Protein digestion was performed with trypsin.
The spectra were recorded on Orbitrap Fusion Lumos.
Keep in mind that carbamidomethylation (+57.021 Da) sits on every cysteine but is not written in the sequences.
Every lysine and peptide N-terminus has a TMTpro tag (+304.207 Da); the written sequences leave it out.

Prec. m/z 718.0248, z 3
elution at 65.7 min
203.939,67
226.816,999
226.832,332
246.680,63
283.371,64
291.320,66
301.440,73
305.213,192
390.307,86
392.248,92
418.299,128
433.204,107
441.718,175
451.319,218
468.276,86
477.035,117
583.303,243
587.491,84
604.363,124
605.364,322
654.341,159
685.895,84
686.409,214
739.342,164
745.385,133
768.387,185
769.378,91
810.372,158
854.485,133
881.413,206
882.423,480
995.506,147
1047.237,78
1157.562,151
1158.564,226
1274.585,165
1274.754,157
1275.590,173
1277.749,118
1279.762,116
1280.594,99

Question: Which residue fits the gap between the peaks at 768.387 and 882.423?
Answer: The peaks are 114.036 apart, matching asparagine (N) with residue mass 114.043.

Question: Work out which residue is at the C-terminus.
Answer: Arginine (R)

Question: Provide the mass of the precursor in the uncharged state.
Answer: Applying (m/z − 1.00728) × 3 yields 2151.053 Da.

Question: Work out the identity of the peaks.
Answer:
739.342 → y6
810.372 → y7
881.413 → y8
1157.562 → y10
468.276 → b1
583.303 → b2
654.341 → b3
768.387 → b4
882.423 → b5
995.506 → b6
1158.564 → b7
305.213 → tag ion

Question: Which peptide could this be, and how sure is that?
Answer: {"YDANNIYLAANYGETR": "secure, 99%"}